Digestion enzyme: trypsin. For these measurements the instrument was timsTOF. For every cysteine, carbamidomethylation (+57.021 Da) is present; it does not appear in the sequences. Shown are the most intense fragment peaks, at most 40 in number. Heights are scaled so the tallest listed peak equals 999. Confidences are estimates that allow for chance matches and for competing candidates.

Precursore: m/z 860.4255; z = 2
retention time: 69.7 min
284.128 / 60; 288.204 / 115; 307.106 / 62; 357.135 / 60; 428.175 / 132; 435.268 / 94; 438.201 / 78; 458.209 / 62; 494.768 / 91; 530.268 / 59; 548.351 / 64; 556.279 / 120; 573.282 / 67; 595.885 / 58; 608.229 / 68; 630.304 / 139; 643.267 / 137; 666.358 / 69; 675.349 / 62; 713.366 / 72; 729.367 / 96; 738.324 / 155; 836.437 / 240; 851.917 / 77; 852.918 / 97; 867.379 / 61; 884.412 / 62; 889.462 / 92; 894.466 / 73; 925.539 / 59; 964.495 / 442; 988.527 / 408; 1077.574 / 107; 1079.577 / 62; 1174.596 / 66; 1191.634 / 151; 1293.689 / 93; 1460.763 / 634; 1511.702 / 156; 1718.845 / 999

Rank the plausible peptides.
GSDPATNIQQCLFLR
Confidence: 0.99
Could also be: none found

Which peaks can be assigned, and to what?
288.20 [y2+], 435.27 [y3+], 548.35 [y4+], 836.44 [y6+], 964.50 [y7+], 1077.57 [y8+], 1191.63 [y9+], 1460.76 [y12+], 357.14 [b4+], 428.18 [b5+], 643.27 [b7+], 884.41 [b9+], 1174.60 [y9-NH3+], 738.32 [b8-H2O+], 867.38 [b9-NH3+], 851.92 [parent-NH3++]

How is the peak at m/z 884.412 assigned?
m/z 884.412 is assigned as b9+, that is, the first 9 residues (GSDPATNIQ), charge 1+.

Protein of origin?
E3 ubiquitin-protein ligase TRIM32 (TRIM32, F6RLZ6), residues 388 to 402.

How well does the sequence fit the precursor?
The error is -2.6 ppm, given a calculated m/z of 860.4278.